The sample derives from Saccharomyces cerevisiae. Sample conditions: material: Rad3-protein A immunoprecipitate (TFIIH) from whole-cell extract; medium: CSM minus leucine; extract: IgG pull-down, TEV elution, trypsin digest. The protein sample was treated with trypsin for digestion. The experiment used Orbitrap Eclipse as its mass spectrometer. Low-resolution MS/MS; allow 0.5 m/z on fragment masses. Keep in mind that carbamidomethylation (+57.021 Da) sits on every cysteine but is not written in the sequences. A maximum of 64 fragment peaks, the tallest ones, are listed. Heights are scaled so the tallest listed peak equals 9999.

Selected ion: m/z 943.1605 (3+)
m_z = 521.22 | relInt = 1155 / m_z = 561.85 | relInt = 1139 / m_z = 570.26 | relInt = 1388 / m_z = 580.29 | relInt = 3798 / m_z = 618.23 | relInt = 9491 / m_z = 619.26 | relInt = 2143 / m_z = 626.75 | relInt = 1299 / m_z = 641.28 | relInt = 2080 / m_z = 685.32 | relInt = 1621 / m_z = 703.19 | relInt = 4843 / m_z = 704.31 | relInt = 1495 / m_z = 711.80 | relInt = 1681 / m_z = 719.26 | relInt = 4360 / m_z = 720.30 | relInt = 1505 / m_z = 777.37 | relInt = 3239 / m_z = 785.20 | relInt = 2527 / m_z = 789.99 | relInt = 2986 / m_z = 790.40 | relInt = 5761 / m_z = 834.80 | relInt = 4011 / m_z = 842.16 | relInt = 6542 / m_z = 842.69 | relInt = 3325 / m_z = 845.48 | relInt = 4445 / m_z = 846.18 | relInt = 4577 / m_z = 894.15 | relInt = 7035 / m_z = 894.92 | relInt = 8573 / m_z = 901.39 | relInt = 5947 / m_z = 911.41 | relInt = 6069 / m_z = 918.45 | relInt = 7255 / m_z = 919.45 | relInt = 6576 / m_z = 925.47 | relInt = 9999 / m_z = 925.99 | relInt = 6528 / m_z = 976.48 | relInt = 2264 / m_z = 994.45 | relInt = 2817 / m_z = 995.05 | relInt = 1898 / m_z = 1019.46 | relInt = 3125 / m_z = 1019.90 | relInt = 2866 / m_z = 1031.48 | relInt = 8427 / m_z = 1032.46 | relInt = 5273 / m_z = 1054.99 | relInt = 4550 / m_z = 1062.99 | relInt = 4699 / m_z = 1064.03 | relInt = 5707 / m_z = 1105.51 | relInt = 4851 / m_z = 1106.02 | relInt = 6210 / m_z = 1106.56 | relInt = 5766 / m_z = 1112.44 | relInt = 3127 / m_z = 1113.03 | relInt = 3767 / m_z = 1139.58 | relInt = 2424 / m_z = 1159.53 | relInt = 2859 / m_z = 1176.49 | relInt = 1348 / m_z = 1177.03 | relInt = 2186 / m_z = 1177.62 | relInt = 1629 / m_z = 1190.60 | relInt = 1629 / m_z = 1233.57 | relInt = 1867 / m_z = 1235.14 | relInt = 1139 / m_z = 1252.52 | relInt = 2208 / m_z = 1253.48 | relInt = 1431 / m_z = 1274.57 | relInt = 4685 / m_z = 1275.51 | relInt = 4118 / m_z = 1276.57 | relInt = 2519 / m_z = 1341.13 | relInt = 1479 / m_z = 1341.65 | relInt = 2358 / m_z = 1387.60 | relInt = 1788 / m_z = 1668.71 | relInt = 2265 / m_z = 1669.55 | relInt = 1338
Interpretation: STDGDKVHTVVLSTIDKLQATPASSEK - almost certain, 99%
PTMs: none | Calculated mass: 2826.4611 Da | Precursor error: -0.5 ppm | Backbone bonds with an ion: 19 of 26 | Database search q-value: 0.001 | Organism: Saccharomyces cerevisiae | Precursor neutral mass: 2826.460 Da
Explained peaks:
y5	521.22
b11^2	570.26
y11^2	580.29
y6	618.23
y6 iso1	619.26
b12^2	626.75
b7-H2O or y13-H2O^2	685.32
b7	703.19
b7 iso1	704.31
b14-H2O^2	711.80
y7	719.26
y7 iso1	720.30
b15^2	777.37
y8	790.40
b16^2	834.80
y24^3	842.16
y17^2	894.92
y9	918.45
y19^2	994.45
b19^2	1019.46
y10	1031.48
y10 iso1	1032.46
b20^2	1054.99
y20^2	1062.99
b21^2	1106.02
y21^2	1113.03
b11	1139.58
y11	1159.53
y22^2	1177.03
b24^2	1233.57
b12	1252.52
b12 iso1	1253.48
y12	1274.57
y12 iso1	1275.51
b26^2	1341.65
y13	1387.60
b16	1668.71
b16 iso1	1669.55